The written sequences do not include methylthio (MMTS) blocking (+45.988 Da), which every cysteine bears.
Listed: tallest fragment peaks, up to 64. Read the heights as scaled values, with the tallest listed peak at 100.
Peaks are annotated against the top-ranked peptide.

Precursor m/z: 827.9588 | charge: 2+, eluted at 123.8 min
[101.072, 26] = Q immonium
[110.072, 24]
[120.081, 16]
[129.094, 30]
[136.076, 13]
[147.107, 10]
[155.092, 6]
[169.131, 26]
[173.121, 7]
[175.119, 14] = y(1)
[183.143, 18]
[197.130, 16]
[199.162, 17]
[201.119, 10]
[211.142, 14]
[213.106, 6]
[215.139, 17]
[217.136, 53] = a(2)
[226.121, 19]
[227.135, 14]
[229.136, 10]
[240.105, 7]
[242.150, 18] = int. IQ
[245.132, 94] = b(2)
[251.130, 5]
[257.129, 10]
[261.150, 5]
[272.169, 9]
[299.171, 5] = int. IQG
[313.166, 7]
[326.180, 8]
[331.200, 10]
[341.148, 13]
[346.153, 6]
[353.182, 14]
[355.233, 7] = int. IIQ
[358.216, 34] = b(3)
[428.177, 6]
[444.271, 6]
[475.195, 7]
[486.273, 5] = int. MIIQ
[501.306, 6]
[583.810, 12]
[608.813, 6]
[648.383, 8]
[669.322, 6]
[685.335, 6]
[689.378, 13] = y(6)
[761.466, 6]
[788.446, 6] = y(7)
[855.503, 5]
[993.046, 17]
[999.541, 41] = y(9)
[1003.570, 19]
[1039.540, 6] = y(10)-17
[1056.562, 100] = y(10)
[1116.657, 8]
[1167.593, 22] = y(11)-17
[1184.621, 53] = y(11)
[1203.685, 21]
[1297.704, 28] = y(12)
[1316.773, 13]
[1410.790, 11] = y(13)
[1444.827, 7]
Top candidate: IMIIQGPNVNMLGVR
Chance of being right: 0.99
Modified residues: none
Molecular formula: C72H127N21O19S2
Calculated mass: 1653.9059 Da
Error: -1.7 ppm
Observed mass: 1653.903 Da

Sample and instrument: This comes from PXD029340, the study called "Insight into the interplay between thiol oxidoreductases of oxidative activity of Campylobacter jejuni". Species sampled: Campylobacter jejuni subsp. jejuni 81116. Enzyme used for proteolysis: trypsin. Acquisition instrument: Q Exactive.